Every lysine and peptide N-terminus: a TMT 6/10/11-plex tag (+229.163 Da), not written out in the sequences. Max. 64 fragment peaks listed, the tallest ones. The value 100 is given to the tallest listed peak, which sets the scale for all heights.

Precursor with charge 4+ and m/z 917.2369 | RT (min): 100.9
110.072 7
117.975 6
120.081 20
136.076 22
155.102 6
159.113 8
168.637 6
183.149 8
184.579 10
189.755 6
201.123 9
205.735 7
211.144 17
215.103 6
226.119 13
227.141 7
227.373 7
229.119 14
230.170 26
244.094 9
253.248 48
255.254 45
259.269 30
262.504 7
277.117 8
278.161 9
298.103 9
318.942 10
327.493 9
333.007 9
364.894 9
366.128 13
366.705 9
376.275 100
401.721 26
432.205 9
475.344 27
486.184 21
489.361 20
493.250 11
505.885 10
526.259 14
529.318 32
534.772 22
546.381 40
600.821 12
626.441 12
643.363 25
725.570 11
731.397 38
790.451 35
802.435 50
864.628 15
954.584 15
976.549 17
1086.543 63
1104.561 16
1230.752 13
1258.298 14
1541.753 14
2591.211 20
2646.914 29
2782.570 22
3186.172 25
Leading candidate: LADMAANSTIVSYDIENLESPILSVEDAVK
Confidence: good
PTMs: only the fixed ones
Calculated mass: 3664.9163 Da
Precursor mass error: +0.6 ppm
Backbone bonds with an ion: 9 of 29
Order not shown by the fragments: L1-D3, M4-A5, N7-T9, I10-L23, S24-V25, E26-D27
Identified fragments:
376.275: y1
475.344: y2
546.381: y3
790.451: y5
976.549: y7
529.318: b3
731.397: b5
802.435: b6
1104.561: b9
1086.543: b9-H2O
366.128: int(SYD)
136.076: Imm-Y
230.170: tag ion

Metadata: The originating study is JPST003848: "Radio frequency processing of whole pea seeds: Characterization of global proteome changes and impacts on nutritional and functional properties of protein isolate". The sample comes from Lathyrus oleraceus subsp. oleraceus. Recorded for this sample: material: seed protein isolate. Proteins were subjected to digestion with trypsin. Spectra were acquired on Q Exactive.